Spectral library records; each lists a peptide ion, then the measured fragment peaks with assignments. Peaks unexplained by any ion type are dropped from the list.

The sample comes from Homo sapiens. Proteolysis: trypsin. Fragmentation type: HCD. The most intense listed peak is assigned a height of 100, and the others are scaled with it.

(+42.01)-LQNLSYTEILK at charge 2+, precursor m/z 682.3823
    128.107 100 = a1
    136.076 66 = imm(Y)
    1080.591 60 = y9
    147.113 56 = y1
    853.473 49 = y7
    129.102 34 = y1-H2O
    130.086 30 = y1-NH3
    284.161 30 = b2
    173.128 29 = LS-CO internal
    201.122 25 = LS internal
    398.203 19 = b3
    260.196 15 = y2
    251.102 15 = SY internal
    256.166 11 = a2
    102.054 11 = imm(E)
    227.175 10 = IL internal
    266.148 8 = b2-H2O
    502.329 8 = y4
Confidence: fairly confident

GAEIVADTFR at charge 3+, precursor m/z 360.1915
    258.110 100 = b3
    423.238 99 = y3
    538.266 82 = y4
    129.067 66 = b2
    609.303 62 = y5
    175.120 47 = y1
    591.292 45 = y5-H2O
    322.190 45 = y2
    215.140 33 = EI-CO internal
    520.256 30 = y4-H2O
    371.196 27 = b4
    343.200 21 = a4
    120.082 21 = imm(F)
    690.362 20 = y6-H2O
    305.163 17 = y2-NH3
    708.370 16 = y6
    221.130 15 = TF-CO internal
    158.094 13 = y1-NH3
    243.136 12 = EI internal
    185.166 12 = IV-CO internal
    201.088 8 = AE internal
    187.072 8 = AD internal
    405.227 4 = y3-H2O
    470.265 4 = b5
    213.161 3 = IV internal
    189.088 3 = DT-CO internal
    249.125 3 = TF internal
    112.088 3 = imm(R-NH3)
    217.083 3 = DT internal
    143.119 3 = VA-CO internal
    173.093 3 = AE-CO internal
    231.114 3 = TF-H2O internal
    171.114 3 = VA internal
    230.115 3 = a3
    159.078 3 = AD-CO internal
    270.109 3 = ADT-H2O internal
    225.124 2 = EI-H2O internal
    406.212 2 = y3-NH3
    288.121 2 = ADT internal
    314.173 2 = AEI internal
Confidence: confident

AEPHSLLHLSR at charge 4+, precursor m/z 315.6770
    110.072 100 = imm(H)
    375.235 86 = y3
    173.092 58 = a2
    512.294 53 = y4
    256.651 41 = y4++
    321.523 40 = y8+++
    262.151 36 = y2
    481.780 34 = y8++
    353.874 34 = y9+++
    173.129 34 = SL-CO internal
    413.251 32 = y7++
    625.378 28 = y5
    235.119 28 = PH internal
    472.775 25 = y8-H2O++
    825.495 22 = y7
    175.119 21 = y1
    225.098 16 = HS internal
    738.463 16 = y6
    313.193 14 = y5++
    201.087 14 = b2
    201.124 12 = SL internal
    451.267 12 = HSLL internal
    251.150 10 = LH internal
    548.322 9 = PHSLL internal
    207.124 9 = PH-CO internal
    435.237 7 = PHSL internal
    338.181 7 = HSL internal
    369.734 6 = y6++
    223.155 5 = LH-CO internal
    530.309 5 = y9++
    245.124 5 = y2-NH3
    357.224 4 = y3-H2O
Confidence: confident

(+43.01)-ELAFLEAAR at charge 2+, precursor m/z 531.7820
    706.386 100 = y6
    286.139 74 = b2
    777.423 72 = y7
    559.318 53 = y5
    357.176 39 = b3
    446.235 35 = y4
    890.507 31 = y8
    317.192 17 = y3
    258.144 8 = a2
    504.241 5 = b4
    215.139 5 = LE-CO internal
    243.134 5 = LE internal
    246.155 4 = y2
    233.163 3 = FL-CO internal
    261.159 3 = FL internal
    332.196 3 = LAF internal
    300.166 3 = y3-NH3
    314.169 3 = LEA internal
    185.128 2 = LA internal
    353.697 2 = y6++
    219.112 2 = AF internal
    191.117 2 = AF-CO internal
    268.128 2 = b2-H2O
    461.239 2 = AFLE internal
    689.363 2 = y6-NH3
    542.293 1 = y5-NH3
    339.164 1 = b3-H2O
Confidence: confident